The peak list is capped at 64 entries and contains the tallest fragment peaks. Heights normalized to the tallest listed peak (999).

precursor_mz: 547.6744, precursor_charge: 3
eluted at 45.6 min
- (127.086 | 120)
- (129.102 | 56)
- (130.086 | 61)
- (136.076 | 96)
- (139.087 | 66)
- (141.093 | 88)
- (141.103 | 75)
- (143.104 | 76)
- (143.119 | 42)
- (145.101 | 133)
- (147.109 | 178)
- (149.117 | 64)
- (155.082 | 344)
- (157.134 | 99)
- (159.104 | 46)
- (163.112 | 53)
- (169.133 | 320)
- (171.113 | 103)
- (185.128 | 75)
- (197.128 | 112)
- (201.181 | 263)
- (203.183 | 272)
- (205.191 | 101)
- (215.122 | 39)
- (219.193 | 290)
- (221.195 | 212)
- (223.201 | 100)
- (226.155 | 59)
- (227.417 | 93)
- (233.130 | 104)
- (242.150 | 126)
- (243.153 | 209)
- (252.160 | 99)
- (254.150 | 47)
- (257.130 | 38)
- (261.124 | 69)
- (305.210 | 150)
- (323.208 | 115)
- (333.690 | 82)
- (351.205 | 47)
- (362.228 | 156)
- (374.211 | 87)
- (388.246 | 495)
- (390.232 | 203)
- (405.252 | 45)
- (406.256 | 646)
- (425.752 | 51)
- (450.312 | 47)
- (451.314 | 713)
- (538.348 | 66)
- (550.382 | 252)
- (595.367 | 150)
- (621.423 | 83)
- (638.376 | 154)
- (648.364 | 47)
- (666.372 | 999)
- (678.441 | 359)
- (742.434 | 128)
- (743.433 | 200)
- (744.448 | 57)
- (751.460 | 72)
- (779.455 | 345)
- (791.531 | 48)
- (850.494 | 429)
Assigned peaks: b3+ = 666.37 | y1+ = 451.31 | b1+ = 406.26 | b5+ = 850.49 | y4+ = 678.44 | b4+ = 779.46 | y2+ = 550.38 | a3+ = 638.38 | whole tag = 305.21 | int(ALG) = 242.15 | immonium Y = 136.08 | y3+ = 621.42 | a4+ = 751.46 | y5+ = 791.53 | b3-H2O+ = 648.36
Possible peptides:
#1 [iTRAQ8plex]-TPYLALGAVK[iTRAQ8plex], probability 99%
Modified residues: an iTRAQ 8-plex tag on the N-terminus and an iTRAQ 8-plex tag on K10
Elemental formula: C63[13C]14H129N17[15N]2O19
Bonds covered: 8 of 9
Precursor neutral mass: 1640.001 Da
Stretches of unproven order: P2-Y3

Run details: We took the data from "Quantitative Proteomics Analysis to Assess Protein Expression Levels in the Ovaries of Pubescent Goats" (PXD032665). organism=Capra hircus. Conditions of this sample: strain: Anhui white goat; material: ovary; itraq mix: prepubertal and pubertal ovaries. Cleavage enzyme: trypsin. Spectrometer: Q Exactive HF.